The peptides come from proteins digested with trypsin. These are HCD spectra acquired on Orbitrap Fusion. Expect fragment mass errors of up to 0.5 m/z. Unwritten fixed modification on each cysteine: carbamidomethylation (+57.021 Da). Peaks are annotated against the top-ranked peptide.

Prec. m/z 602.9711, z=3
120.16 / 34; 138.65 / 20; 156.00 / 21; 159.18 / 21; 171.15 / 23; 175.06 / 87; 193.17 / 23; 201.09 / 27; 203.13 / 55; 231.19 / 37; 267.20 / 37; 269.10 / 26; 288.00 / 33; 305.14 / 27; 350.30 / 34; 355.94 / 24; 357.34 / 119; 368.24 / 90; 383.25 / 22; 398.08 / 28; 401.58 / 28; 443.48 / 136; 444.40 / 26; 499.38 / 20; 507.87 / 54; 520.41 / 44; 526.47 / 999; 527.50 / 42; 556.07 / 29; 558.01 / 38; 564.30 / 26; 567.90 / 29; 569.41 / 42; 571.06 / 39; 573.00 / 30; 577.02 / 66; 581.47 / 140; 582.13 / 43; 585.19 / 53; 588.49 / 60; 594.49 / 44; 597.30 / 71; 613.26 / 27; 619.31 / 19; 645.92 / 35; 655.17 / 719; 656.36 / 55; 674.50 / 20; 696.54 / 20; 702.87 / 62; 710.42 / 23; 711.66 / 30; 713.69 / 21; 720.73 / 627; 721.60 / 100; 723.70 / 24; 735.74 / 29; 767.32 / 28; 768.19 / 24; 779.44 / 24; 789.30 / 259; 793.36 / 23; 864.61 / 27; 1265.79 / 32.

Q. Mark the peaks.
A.
175.06: y1
357.34: y6 2+
443.48: y8 2+
507.87: y9 2+
581.47: y10 2+
655.17: y11 2+
720.73: y12 2+
789.30: y13 2+
526.47: y13 3+
231.19: b2
368.24: b3
793.36: b6
767.32: b13 2+
203.13: a2
120.16: immonium F

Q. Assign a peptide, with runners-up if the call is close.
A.
* TEHMFFEGDRIVAVR (confidence 0.99)